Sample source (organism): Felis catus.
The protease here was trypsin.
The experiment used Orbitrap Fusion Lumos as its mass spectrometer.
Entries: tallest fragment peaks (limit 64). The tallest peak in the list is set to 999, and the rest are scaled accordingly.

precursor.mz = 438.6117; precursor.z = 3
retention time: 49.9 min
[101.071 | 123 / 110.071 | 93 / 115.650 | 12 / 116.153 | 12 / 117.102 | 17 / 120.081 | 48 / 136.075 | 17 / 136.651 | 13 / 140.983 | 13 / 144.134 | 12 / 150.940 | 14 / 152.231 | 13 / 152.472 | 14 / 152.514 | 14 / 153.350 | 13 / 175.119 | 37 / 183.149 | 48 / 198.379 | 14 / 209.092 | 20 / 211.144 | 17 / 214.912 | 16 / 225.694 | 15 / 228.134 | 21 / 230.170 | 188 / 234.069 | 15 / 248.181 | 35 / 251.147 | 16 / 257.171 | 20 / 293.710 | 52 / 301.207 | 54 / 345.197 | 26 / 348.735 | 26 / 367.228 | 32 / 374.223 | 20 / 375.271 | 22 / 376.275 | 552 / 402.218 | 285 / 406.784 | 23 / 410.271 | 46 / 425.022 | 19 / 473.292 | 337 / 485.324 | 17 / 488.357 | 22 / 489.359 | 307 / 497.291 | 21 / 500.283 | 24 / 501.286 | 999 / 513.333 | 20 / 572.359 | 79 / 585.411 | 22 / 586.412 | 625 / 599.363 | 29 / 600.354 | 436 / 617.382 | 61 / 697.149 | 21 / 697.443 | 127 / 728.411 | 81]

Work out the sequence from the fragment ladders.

The uncharged mass of the precursor at m/z 438.6117 (3+) is 1312.813 Da.

y ions in order from the C-terminus, measured from water plus a proton (19.018):
y1 376.275: +357.257 = K(+229.16)
y2 489.359: +113.084 = L/I
y3 586.412: +97.053 = P
Beyond the last y ion, up to the whole peptide (MH+): 727.41 = a stretch that the mass alone does not identify

With a proton (1.007) as the starting point, the b ladder from the N-terminus reads:
b1 345.197: +344.190 = D with the terminal +229.16
b2 402.218: +57.021 = G
b3 501.286: +99.068 = V
b4 600.354: +99.068 = V
b5 728.411: +128.057 = Q
Whole peptide (MH+, less water) minus the last b ion: 567.40 = a stretch that the mass alone does not identify

Spectrum assigned to (tmt)-DGVVQPLK(tmt) (calc. 1312.812 Da). Note that the steps do not separate L from I.

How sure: near certain, 99%
Labelled peaks: 101.07 imm. Q, 183.15 internal-PL-CO, 211.14 internal-PL, 228.13 internal-VQ, 230.17 cleaved tag, 293.71 y3++, 345.20 b1, 374.22 a2, 376.28 y1, 402.22 b2, 473.29 a3, 489.36 y2, 501.29 b3, 572.36 a4, 586.41 y3, 600.35 b4, 697.44 y4-NH3, 728.41 b5